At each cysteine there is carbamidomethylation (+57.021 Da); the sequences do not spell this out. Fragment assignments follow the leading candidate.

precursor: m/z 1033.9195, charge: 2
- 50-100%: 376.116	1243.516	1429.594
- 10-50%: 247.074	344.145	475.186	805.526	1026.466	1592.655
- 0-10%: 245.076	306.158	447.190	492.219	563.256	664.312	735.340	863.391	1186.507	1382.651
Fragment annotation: 1243.516 y11; 1429.594 y12; 376.116 b3; 1592.655 y13; 247.074 b2; 475.186 b4; 344.145 int DEV; 1026.466 y9; 735.340 y7; 664.312 y6; 1186.507 y10; 863.391 y8; 492.219 y4; 245.076 int DE; 306.158 y2; 563.256 y5; 447.190 a4
Peptide call: MDEVYWGCYQATAGEMR (prob. 0.99)
Elemental formula: C88H127N23O29S3
Monoisotopic mass: 2065.8332 Da
Explained intensity: 91%
Protein's organism: Pseudomonas putida
Measured neutral mass: 2065.824 Da
Stretches of unproven order: M1-D2, G14-E15, M16-R17

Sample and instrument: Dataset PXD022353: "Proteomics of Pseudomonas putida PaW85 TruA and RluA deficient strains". Organism(s): Pseudomonas putida KT2440. Sample conditions: strain: PaW85 (KT2440 isogenic); material: whole cells; genotype: rluA deletion; medium: M9 glucose + casamino acids; time: mid-log phase. The peptides result from digestion with trypsin. Source instrument: LTQ Orbitrap XL.